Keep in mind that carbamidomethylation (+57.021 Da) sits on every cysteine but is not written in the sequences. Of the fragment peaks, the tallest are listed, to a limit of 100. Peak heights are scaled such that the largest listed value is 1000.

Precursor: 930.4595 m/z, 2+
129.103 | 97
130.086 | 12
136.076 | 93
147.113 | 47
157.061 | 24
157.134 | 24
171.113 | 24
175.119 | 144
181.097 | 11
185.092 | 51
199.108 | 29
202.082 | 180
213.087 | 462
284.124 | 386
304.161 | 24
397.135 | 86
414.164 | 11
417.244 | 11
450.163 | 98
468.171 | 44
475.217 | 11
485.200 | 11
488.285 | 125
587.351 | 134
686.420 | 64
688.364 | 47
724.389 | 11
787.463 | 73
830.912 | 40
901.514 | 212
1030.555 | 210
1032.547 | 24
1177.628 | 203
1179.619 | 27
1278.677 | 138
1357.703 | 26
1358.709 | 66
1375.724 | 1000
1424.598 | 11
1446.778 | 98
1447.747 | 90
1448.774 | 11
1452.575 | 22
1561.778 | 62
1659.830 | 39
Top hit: SNPDAPTFENTVVALER (firm)
PTMs: none
Formula: C80H126N22O29
Theoretical neutral mass: 1858.9061 Da
Mass error: -0.9 ppm
Intensity explained: 86%
Bond coverage: 15 of 16
Precursor neutral mass: 1858.904 Da
Ion assignments: y12 = 1375.72 | int. PD = 213.09 | int. PDA = 284.12 | y8 = 901.51 | y9 = 1030.56 | y10 = 1177.63 | b2 = 202.08 | y1 = 175.12 | y11 = 1278.68 | y5 = 587.35 | y4 = 488.29 | y13 = 1446.78 | b4-NH3 = 397.14 | y7 = 787.46 | y12-NH3 = 1358.71 | y6 = 686.42 | y14 = 1561.78 | int. PD-CO = 185.09 | y12²⁺ = 688.36 | b5-NH3 = 468.17 | int. PT = 199.11 | y12-H2O = 1357.70 | y2 = 304.16 | int. VA = 171.11 | int. PT-H2O = 181.10 | b4 = 414.16 | y3 = 417.24 | int. PTFE = 475.22 | b5 = 485.20

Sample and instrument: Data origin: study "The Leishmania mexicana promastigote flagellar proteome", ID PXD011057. The analysed material came from Leishmania mexicana MHOM/GT/2001/U1103. Recorded for this sample: run type: fraction series; time: promastigote stage; material: deflagellated cell bodies; extract: detergent-soluble (1% octylglucoside supernatant); fraction: gel slice 3. Protein cleavage by trypsin. Instrument used: Q Exactive.